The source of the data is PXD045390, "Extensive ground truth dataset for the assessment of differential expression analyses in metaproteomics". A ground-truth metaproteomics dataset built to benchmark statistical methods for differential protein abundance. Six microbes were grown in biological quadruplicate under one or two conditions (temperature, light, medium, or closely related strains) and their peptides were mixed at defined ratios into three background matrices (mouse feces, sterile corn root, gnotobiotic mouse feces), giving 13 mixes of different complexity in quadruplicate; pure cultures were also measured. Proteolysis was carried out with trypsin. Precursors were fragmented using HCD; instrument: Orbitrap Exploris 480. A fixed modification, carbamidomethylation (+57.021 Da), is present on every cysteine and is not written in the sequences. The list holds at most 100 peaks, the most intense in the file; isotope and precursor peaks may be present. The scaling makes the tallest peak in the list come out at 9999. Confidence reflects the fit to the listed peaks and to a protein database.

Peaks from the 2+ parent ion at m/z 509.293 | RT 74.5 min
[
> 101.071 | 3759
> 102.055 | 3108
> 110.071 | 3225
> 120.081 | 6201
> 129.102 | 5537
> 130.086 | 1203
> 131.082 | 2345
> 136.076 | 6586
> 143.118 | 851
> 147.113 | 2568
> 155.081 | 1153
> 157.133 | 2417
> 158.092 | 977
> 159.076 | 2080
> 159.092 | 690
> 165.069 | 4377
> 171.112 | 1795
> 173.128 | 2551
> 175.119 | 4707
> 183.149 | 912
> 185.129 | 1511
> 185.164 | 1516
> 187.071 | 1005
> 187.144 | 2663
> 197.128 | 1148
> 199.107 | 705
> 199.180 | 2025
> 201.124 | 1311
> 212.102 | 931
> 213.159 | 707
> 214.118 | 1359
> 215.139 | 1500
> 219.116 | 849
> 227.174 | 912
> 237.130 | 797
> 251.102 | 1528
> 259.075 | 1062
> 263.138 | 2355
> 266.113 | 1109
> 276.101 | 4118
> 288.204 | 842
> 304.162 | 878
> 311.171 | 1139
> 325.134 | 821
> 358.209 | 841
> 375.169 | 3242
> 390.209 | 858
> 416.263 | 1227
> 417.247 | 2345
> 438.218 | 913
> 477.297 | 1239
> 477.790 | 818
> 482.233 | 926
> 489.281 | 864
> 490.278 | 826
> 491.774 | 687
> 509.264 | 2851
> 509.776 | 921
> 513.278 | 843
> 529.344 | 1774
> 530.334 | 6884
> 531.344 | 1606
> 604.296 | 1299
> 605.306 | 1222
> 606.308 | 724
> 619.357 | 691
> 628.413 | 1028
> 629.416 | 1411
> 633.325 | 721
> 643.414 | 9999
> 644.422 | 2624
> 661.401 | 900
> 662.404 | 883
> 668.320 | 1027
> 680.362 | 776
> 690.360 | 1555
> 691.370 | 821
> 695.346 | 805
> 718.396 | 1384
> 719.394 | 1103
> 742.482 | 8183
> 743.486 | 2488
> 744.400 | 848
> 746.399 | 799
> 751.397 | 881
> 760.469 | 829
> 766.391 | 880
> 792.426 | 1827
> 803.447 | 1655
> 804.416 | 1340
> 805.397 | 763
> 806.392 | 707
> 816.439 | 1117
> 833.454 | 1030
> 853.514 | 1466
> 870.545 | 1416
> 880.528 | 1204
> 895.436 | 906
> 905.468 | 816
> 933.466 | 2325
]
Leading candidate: M[Oxidation]QVILLER (confidence 0.99)
Theoretical neutral mass: 1016.5689 Da | Matched intensity: 33% | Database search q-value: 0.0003 | Order not shown by the fragments: none
Labelled peaks: Q immonium 101.071, E immonium 102.055, y1-NH3 158.092, y1 175.119, b2-CH4SO 212.102, b2-NH3 259.075, b2 276.101, y2 304.162, b3-CH4SO 311.171, b3 375.169, y3 417.247, y4 530.334, y5 643.414, y5 isotope 644.422, y6 742.482, y6 isotope 743.486, y7-NH3 853.514, y7 870.545